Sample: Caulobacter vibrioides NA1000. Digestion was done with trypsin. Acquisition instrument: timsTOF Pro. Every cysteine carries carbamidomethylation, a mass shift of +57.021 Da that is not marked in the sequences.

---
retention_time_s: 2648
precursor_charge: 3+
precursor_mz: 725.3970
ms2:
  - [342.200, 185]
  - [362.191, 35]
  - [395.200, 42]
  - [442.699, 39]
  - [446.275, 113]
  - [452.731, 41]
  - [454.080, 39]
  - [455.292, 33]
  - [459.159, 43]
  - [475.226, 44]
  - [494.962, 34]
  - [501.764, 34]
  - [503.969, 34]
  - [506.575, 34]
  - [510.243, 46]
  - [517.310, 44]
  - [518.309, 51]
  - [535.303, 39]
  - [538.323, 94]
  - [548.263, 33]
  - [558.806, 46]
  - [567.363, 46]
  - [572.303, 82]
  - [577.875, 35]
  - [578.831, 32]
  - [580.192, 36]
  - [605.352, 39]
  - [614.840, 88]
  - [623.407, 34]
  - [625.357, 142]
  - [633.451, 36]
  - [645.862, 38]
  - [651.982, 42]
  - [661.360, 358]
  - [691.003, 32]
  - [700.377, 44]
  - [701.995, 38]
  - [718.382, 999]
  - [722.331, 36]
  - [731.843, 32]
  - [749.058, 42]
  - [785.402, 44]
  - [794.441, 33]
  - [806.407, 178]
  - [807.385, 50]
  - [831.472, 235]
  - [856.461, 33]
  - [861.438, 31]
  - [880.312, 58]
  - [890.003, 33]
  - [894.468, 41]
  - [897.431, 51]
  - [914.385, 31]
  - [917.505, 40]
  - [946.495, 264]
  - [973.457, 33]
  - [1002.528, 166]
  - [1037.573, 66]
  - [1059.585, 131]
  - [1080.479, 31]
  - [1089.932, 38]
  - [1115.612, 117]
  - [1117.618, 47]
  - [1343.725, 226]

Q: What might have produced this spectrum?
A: KSDQLFSPVLLDIGGSAGTIR (99%)

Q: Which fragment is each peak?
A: 342.200 = LLD internal | 395.200 = b7-NH3^2 | 446.275 = y4 | 501.764 = b9^2 | 517.310 = y5 | 538.323 = PVLLD internal | 572.303 = b5 | 614.840 = b11^2 | 661.360 = y7 | 700.377 = y8-H2O | 718.382 = y8 | 806.407 = b7 | 831.472 = y9 | 856.461 = b17-NH3^2 | 946.495 = y10 | 1002.528 = b9 | 1059.585 = y11 | 1115.612 = b10 | 1343.725 = b12

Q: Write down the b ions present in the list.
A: b5, b7, b9, b10, b11 and b12.

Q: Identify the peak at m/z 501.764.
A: The ion b9^2 gives the peak at m/z 501.764; it corresponds to the first 9 residues (KSDQLFSPV), charge 2+.

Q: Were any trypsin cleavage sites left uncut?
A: The missed-cleavage count is 1, with no cut after K1.

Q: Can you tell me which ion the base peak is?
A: m/z 718.382, ion y8, the last 8 residues (GGSAGTIR), charge 1+.